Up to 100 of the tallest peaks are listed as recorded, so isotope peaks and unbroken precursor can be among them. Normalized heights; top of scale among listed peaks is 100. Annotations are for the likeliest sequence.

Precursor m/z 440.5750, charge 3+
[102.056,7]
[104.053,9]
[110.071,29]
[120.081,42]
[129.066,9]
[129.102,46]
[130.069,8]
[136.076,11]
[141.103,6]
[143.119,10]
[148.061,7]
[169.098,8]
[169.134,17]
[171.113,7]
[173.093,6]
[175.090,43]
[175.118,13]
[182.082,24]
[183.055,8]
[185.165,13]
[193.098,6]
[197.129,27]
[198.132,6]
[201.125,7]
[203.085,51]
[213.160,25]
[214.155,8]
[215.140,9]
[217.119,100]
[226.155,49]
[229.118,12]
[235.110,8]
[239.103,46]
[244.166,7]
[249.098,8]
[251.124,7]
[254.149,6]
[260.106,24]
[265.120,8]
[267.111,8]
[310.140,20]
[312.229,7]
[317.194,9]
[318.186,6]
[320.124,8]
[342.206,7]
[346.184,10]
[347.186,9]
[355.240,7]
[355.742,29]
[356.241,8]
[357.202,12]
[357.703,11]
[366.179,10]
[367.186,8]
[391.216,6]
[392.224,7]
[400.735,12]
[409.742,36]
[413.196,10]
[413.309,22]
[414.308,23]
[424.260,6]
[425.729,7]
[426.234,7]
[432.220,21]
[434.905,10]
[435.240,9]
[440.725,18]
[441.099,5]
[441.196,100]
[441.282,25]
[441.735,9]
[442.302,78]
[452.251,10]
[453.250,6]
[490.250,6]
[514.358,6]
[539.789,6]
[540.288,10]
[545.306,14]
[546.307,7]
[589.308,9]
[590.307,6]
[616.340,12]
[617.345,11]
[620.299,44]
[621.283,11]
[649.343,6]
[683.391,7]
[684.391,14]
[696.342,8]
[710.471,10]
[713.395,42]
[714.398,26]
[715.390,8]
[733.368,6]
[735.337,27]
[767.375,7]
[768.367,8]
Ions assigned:
mz,ion
713.395,y7
110.071,imm H
714.398,y7+i
432.220,y4
545.306,y5
175.118,y1
616.340,y6
357.202,y7²⁺
357.703,y7²⁺+i
452.251,b4-H2O
434.905,p-NH3³⁺
435.240,p-NH3³⁺+i
317.194,y3
589.308,b5-H2O
214.155,a2
546.307,y5+i
102.056,imm E
426.234,y8²⁺+i
425.729,y8²⁺
539.789,y10²⁺
590.307,b5-H2O+i
490.250,y9²⁺
453.250,b4-H2O+i
Assignment: QIVEHPALDAAR 0.99
Elemental formula: C57H94N18O18
Calculated monoisotopic mass: 1318.6993 Da
Mass error: +2.9 ppm
Peptide ends: one end was not made by the enzyme

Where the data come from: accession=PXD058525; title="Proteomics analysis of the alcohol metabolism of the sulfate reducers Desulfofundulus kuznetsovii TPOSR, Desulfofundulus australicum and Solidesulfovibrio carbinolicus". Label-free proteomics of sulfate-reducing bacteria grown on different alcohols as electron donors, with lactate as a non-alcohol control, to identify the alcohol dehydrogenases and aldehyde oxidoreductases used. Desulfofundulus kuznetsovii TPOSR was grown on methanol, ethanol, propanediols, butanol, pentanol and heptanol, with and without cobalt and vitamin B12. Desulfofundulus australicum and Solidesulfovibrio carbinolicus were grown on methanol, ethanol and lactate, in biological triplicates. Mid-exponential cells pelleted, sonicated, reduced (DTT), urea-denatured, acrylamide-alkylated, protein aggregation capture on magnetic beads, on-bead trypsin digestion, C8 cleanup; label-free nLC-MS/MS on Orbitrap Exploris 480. Sample details: organism: Desulfofundulus kuznetsovii; strain: TPOSR; material: cells; genotype: wild type; treatment: electron donor: lactate (control); dose: 20 mM; time: mid-exponential phase; setting: 55 °C. Cleaved with trypsin. Spectra from Orbitrap Exploris 480, fragmentation method HCD.